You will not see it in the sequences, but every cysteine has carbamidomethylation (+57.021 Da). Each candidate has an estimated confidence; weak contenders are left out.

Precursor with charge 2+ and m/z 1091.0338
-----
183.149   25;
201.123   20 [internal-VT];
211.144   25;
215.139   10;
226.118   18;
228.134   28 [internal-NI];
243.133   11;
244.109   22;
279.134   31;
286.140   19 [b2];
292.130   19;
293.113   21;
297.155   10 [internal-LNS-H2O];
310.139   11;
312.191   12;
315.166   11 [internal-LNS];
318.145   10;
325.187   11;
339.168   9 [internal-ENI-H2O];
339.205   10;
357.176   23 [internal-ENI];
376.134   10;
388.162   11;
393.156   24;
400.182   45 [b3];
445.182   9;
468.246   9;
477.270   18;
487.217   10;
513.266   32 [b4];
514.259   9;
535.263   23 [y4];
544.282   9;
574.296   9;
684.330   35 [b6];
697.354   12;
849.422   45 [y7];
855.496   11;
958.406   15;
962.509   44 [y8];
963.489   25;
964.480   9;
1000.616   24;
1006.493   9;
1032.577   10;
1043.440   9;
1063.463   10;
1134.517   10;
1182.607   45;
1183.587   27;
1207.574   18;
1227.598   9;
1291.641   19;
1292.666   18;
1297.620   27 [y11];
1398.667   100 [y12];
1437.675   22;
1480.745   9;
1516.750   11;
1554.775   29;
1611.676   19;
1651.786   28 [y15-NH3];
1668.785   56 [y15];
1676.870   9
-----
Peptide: (+43.01)-LENINGVTDGYLNSLCTVR
Reliability: 0.99
Chemical formula: C91H149N27O33S | Calculated mass: 2180.0532 Da | Precursor mass error: -0.1 ppm | Share of listed intensity explained: 43% | Neutral mass: 2180.053 Da | Residues whose order the peaks leave open: L1-E2, N5-G6, D9-Y11, N13-L15, C16-R19

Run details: Sample origin: Homo sapiens. Experimental condition: run type: fraction series; material: cell lysate tryptic digest; method: 2D SCX-RP UHPLC-MS/MS, long gradients; fraction: SCX flow-through. Digestion was done with trypsin. Fragmented using HCD.